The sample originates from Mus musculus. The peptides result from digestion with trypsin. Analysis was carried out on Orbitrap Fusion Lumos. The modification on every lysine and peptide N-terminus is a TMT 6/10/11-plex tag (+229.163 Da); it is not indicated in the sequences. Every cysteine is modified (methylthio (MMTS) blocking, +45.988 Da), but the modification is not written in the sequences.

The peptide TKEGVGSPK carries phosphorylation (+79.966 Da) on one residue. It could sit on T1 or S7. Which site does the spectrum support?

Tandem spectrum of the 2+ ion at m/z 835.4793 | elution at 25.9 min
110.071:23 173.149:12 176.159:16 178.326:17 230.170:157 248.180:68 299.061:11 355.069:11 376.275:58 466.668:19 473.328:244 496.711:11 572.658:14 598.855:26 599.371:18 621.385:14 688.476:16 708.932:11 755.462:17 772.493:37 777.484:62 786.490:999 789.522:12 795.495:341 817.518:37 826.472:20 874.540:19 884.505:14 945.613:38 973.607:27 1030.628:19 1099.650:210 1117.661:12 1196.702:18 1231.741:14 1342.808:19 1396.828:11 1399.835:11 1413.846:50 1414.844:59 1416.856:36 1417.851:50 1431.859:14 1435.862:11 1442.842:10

The modified residue is S7: TKEGVGS(ph)PK. On the basis of b3 at 817.518, b4 at 874.540 and b5 at 973.607, the site that fits is S7, not T1.

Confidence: 99%
Peak identities: 786.490 -> parent-H3PO4²⁺, 473.328 -> y2, 1099.650 -> b7-H3PO4, 230.170 -> cleaved tag, 376.275 -> y1, 945.613 -> a5, 817.518 -> b3, 973.607 -> b5, 598.855 -> b8-H3PO4²⁺, 826.472 -> parent-H2O²⁺, 874.540 -> b4, 1030.628 -> b6, 1196.702 -> b8-H3PO4, 599.371 -> y4-H3PO4, 755.462 -> y6-H3PO4, 688.476 -> b2, 621.385 -> y8-H3PO4²⁺, 884.505 -> y7-H3PO4, 789.522 -> a3